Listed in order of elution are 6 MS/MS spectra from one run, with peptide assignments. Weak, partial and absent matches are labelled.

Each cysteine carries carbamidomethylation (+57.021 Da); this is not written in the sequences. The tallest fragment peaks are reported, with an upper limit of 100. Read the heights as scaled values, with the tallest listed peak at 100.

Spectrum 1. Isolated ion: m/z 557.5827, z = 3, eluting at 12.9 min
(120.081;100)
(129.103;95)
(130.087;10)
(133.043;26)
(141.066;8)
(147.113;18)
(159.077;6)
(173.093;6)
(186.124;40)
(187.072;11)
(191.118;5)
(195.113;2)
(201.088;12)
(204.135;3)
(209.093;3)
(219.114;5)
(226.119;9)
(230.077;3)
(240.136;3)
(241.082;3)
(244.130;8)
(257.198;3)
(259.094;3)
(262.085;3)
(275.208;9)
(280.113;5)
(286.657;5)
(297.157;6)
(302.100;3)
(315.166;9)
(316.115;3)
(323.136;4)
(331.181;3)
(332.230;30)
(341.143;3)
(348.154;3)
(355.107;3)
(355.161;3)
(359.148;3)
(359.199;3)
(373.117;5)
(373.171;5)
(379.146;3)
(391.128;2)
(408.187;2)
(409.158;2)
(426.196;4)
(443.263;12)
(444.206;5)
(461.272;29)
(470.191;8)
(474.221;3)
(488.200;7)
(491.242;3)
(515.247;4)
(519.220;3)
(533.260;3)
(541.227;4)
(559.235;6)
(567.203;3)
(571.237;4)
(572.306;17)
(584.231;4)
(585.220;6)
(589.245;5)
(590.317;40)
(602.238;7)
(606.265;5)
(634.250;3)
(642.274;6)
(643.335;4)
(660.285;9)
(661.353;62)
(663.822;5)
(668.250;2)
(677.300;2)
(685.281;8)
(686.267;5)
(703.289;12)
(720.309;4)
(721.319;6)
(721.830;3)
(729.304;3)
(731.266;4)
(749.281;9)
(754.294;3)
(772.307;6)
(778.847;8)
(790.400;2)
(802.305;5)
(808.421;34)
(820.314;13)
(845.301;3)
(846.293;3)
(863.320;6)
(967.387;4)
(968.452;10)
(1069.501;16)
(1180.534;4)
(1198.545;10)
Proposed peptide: (carb)-ADDKETCFAEEGKK (strong, 90%)
Calculated monoisotopic mass: 1669.7254 Da
Precursor error: +0.5 ppm
Intensity explained: 80%
Ion assignments:
mz,ion
120.081,imm. F
129.103,y1-H2O
661.353,y6
590.317,y5
186.124,GK internal
808.421,y7
332.230,y3
461.272,y4
133.043,imm. C(cam)
147.113,y1
572.306,y5-H2O
1069.501,y9
201.088,AE internal
443.263,y4-H2O
703.289,b6
187.072,EG internal
968.452,y8
1198.545,y10
130.087,y1-NH3
275.208,y2
315.166,EGK internal
685.281,b6-H2O
778.847,y13(2+)
244.130,DK internal
488.200,DDKE internal
602.238,b5
297.157,EGK-H2O internal
159.077,EG-CO internal
173.093,AE-CO internal
585.220,b5-NH3
863.320,b7
191.118,FA-CO internal
219.114,FA internal
373.171,DKE internal
686.267,b6-NH3
444.206,EEGK internal
663.822,y11(2+)
286.657,y5-H2O(2+)
373.117,ETC-H2O internal
1180.534,y10-H2O
584.231,b5-H2O
355.161,DKE-H2O internal
474.221,DKET internal
230.077,b2
846.293,b7-NH3
331.181,y6(2+)
257.198,y2-H2O
259.094,EE internal
379.146,CFA internal
241.082,EE-H2O internal
519.220,KETC internal
262.085,TC internal
316.115,EEG internal
348.154,FAE internal
391.128,ETC internal
409.158,TCF internal

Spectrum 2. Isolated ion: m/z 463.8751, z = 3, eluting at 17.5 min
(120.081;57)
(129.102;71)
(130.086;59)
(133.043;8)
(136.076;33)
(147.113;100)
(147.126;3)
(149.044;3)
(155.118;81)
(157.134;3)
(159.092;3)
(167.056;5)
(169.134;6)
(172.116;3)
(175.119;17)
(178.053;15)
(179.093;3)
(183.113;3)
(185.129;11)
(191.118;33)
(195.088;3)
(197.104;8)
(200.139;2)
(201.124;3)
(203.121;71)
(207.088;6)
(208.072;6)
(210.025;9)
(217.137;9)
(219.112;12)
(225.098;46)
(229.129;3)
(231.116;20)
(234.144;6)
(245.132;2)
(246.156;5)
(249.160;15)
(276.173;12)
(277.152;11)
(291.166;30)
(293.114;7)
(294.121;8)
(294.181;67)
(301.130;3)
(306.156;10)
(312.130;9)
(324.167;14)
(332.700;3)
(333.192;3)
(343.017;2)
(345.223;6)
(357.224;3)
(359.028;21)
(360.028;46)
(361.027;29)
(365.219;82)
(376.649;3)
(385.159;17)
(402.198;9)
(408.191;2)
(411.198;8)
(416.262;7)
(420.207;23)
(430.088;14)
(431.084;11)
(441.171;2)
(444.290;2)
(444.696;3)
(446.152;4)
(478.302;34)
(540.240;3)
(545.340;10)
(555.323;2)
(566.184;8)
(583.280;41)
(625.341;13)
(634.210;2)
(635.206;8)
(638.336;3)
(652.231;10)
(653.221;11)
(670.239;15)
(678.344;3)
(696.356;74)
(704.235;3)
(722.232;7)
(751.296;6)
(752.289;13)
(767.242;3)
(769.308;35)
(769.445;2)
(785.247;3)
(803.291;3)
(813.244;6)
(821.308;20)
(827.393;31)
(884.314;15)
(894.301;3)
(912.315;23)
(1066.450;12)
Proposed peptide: VSHSED(-h2o)DCLAFK (weak, 45%) or VSHSEDD(-h2o)CLAFK (weak, 45%)
Ion assignments (best match):
mz,ion
147.113,y1
365.219,y3
129.102,y1-H2O
294.181,y2
130.086,y1-NH3
120.081,imm. F
478.302,y4
912.315,b8
884.314,a8
324.167,b3
752.289,b7
1066.450,y9
276.173,y2-H2O
277.152,y2-NH3
306.156,b3-H2O
312.130,SHS internal
294.121,SHS-H2O internal
411.198,b4
133.043,imm. C(cam)
376.649,b7(2+)
894.301,b8-H2O
540.240,b5
183.113,y3(2+)
638.336,y5
441.171,SHSE internal

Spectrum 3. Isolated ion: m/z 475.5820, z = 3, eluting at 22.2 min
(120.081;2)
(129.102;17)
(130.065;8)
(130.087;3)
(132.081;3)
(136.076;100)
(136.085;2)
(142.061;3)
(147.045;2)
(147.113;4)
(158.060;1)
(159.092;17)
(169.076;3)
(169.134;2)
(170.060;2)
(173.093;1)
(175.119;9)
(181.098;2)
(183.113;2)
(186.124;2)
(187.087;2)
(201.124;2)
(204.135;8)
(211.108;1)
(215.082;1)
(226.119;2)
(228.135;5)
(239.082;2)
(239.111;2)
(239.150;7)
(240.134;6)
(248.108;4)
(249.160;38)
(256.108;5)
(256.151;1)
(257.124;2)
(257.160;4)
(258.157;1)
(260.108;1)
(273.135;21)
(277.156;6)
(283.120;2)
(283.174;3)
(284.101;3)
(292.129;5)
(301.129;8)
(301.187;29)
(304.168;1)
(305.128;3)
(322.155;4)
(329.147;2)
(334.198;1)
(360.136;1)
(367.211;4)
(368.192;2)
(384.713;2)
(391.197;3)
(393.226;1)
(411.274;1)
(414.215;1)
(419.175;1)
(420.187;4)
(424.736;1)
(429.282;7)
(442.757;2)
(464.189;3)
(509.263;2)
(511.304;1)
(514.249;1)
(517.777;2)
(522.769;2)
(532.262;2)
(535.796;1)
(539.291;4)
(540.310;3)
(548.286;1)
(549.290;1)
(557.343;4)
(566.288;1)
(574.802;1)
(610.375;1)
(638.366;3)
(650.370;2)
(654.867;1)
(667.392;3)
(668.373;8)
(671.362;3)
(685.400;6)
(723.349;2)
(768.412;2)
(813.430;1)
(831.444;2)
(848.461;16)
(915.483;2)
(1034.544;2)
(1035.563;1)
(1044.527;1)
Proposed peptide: YLNWYQQKPGK (very strong, 99%)
Calculated monoisotopic mass: 1423.7248 Da
Precursor error: -0.5 ppm
Intensity explained: 69%
Ion assignments:
mz,ion
136.076,imm. Y
249.160,a2
301.187,y3
273.135,NW-CO internal
159.092,imm. W
129.102,y1-H2O
848.461,y7
668.373,y6-NH3
204.135,y2
301.129,NW internal
429.282,y4
685.400,y6
277.156,b2
292.129,YQ internal
228.135,LN internal
257.160,QK internal
557.343,y5
147.113,y1
420.187,YQQ internal
540.310,y5-NH3
391.197,b3
130.087,y1-NH3
1034.544,y8
186.124,y2-H2O
257.124,QQ internal
509.263,y8-NH3(2+)
831.444,y7-NH3
517.777,y8(2+)
574.802,y9(2+)
414.215,LNW internal
548.286,YQQK internal
411.274,y4-H2O
424.736,y7(2+)
566.288,y9-NH3(2+)

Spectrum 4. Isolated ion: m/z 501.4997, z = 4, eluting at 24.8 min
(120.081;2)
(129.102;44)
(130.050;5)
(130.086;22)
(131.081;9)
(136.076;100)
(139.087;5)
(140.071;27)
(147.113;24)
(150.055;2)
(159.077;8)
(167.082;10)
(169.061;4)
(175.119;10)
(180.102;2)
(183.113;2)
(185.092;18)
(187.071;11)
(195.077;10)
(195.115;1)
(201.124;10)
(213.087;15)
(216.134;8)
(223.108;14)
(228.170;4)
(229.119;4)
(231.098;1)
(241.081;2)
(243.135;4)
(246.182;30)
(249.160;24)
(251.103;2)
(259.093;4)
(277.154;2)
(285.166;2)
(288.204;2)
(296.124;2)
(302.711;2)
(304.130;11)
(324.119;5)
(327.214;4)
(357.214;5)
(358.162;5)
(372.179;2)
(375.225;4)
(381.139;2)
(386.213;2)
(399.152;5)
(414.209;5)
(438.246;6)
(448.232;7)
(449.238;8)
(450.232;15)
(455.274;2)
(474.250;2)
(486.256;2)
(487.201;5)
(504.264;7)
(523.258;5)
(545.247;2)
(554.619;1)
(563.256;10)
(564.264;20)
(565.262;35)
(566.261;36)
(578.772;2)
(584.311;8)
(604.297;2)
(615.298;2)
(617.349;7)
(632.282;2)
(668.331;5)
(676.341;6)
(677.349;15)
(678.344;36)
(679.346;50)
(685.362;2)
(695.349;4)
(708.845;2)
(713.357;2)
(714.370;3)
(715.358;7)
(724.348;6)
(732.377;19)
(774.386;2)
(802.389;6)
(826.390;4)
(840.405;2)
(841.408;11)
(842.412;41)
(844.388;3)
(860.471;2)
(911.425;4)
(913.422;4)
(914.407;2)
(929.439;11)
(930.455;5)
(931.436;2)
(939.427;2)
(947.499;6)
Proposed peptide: ET(-h2o)EGLRQEMSKDLEEVK (very weak, 35%) or ETE(-h2o)GLRQEMSKDLEEVK (very weak, 30%) or E(-h2o)TEGLRQEMSKDLEEVK (very weak, 20%)
Ion assignments (best match):
mz,ion
129.102,y1-H2O
246.182,y2
147.113,y1
130.086,y1-NH3
732.377,y6
185.092,a2
213.087,b2
195.077,b2-H2O
563.256,b10-H2O(2+)
715.358,y6-NH3
617.349,y5
504.264,y4
947.499,y8
357.214,y3-H2O
414.209,RQE internal
668.331,b6
358.162,DLE internal
487.201,DLEE internal
324.119,b3-H2O
399.152,b4
327.214,GLR internal
375.225,y3
228.170,y2-H2O
714.370,y6-H2O
860.471,y7
372.179,LEE internal
381.139,b4-H2O
486.256,y4-H2O
455.274,GLRQ internal
604.297,y10(2+)
545.247,RQEM internal
474.250,y8(2+)
554.619,y14(3+)

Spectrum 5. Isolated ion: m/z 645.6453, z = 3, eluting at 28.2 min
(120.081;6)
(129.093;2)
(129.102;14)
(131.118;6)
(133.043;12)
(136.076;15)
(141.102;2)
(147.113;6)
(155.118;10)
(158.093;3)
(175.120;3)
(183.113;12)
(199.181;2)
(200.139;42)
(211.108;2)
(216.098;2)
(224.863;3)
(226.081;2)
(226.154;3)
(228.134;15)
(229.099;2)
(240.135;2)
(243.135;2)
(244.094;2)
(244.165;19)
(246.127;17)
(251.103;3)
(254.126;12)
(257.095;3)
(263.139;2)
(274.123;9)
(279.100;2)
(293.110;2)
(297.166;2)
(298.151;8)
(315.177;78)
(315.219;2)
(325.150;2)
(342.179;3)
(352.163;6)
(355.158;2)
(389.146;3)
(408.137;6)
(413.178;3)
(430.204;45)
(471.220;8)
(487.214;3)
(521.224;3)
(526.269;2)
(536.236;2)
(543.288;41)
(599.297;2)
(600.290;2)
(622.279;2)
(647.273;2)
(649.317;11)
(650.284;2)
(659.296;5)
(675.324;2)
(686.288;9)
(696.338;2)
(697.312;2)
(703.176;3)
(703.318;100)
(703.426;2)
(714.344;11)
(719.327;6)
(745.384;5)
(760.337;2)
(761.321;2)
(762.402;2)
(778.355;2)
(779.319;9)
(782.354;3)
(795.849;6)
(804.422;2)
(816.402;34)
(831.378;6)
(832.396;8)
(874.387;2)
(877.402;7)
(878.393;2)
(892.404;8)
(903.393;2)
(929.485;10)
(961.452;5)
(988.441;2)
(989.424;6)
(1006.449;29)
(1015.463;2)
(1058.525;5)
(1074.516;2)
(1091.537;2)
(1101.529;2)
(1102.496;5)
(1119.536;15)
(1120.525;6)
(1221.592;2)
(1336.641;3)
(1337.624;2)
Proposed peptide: NLNEKDYELLCLDGT(-h2o)R (strong, 85%)
Calculated monoisotopic mass: 1933.9204 Da
Precursor error: -3.3 ppm
Intensity explained: 72%
Ion assignments:
mz,ion
703.318,y6
315.177,y3
430.204,y4
200.139,a2
543.288,y5
816.402,y7
1006.449,b8
246.127,LC-CO internal
228.134,b2
136.076,imm. Y
1119.536,b9
133.043,imm. C(cam)
714.344,b6
929.485,y8
274.123,LC internal
686.288,y6-NH3
471.220,b4
298.151,y3-NH3
877.402,b7
352.163,y6(2+)
989.424,b8-NH3
408.137,DYE internal
1102.496,b9-NH3
1058.525,y9
158.093,y3(2+)
413.178,y4-NH3
389.146,CLD internal
342.179,b3
487.214,NEKD internal
251.103,DY-CO internal
521.224,DYEL internal
175.120,y1
1101.529,b9-H2O
244.094,NE internal
1221.592,y10
988.441,b8-H2O
243.135,EL internal
263.139,y5-H2O(2+)
279.100,DY internal
697.312,b6-NH3
216.098,NE-CO internal
696.338,b6-H2O
536.236,EKDY internal
325.150,b3-NH3
226.081,NE-H2O internal
526.269,y5-NH3
211.108,b2-NH3
1091.537,a9
297.166,y3-H2O

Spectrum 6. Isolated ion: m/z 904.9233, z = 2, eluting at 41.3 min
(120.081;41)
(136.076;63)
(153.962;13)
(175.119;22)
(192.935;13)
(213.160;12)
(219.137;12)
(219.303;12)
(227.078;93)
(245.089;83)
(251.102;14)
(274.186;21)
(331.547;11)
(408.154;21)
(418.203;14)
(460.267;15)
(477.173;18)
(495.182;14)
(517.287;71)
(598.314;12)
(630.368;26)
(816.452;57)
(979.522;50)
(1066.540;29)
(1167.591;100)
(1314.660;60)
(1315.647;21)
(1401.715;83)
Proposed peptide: (carb)-GSGYSFTSYWIGWVR (strong, 90%)
Calculated monoisotopic mass: 1807.8318 Da
Precursor error: +0.1 ppm
Intensity explained: 88%
Ion assignments:
mz,ion
1167.591,y9
227.078,b3-H2O
245.089,b3
1401.715,y11
517.287,y4
136.076,imm. Y
1314.660,y10
816.452,y6
979.522,y7
120.081,imm. F
1066.540,y8
630.368,y5
175.119,y1
408.154,b4
274.186,y2
477.173,b5-H2O
460.267,y3
251.102,YS internal
495.182,b5

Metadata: The sample analysed here came from Homo sapiens. Serum proteomes were profiled longitudinally in mother-infant dyads with HLA-conferred type 1 diabetes susceptibility, where infants were weaned to extensively hydrolyzed or regular infant formula. Maternal samples were taken in pregnancy, at delivery and postpartum, and infant samples from cord blood onward, to study feeding effects, dyad correlations and perinatal and age-related changes. Conditions of this sample: material: serum; clinical group: HLA-conferred type 1 diabetes risk. For digestion, trypsin was used. The mass spectrometer used was Q Exactive HF, with HCD as the fragmentation method.